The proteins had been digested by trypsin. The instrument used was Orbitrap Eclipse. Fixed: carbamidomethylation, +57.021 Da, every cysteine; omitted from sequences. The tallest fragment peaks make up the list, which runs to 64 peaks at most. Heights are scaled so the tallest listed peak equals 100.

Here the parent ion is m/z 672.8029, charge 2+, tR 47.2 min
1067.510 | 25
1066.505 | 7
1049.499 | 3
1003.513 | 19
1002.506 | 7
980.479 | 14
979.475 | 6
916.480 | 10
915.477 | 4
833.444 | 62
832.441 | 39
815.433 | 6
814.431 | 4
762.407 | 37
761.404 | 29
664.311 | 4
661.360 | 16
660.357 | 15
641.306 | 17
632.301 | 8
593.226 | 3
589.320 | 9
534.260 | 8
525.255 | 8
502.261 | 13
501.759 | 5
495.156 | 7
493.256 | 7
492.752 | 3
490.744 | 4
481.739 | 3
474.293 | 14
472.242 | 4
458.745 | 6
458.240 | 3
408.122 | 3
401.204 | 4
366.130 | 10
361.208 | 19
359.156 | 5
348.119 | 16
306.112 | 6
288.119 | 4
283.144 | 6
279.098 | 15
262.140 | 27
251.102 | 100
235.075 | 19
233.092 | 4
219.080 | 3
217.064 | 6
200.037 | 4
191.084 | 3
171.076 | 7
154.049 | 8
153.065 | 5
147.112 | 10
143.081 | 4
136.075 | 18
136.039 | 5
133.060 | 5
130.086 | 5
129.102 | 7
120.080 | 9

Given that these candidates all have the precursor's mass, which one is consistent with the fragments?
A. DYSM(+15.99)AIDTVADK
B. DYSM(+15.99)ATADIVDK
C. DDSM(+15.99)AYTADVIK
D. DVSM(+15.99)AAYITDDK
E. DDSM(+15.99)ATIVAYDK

Result: B, DYSM(+15.99)ATADIVDK. Matches (b and y ions) = 8 for A, 12 for B, 2 for C, 2 for D and 2 for E.

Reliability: 99%
Marked peaks: 147.112 y1; 262.140 y2; 361.208 y3; 474.293 y4; 589.320 y5; 660.357 y6; 761.404 y7; 832.441 y8; 979.475 y9; 1066.505 y10; 279.098 b2; 366.130 b3; 129.102 y1-18; 130.086 y1-17; 814.431 y8-18; 915.477 y9-64; 1002.506 y10-64; 348.119 b3-18; 495.156 b4-18; 251.102 a2; 191.084 int(M(+15.99)A-28); 217.064 int(SM(+15.99)-18); 219.080 int(M(+15.99)A); 235.075 int(SM(+15.99)); 288.119 int(TAD); 306.112 int(SM(+15.99)A); 359.156 int(ATAD); 401.204 int(TADI); 136.075 Imm-Y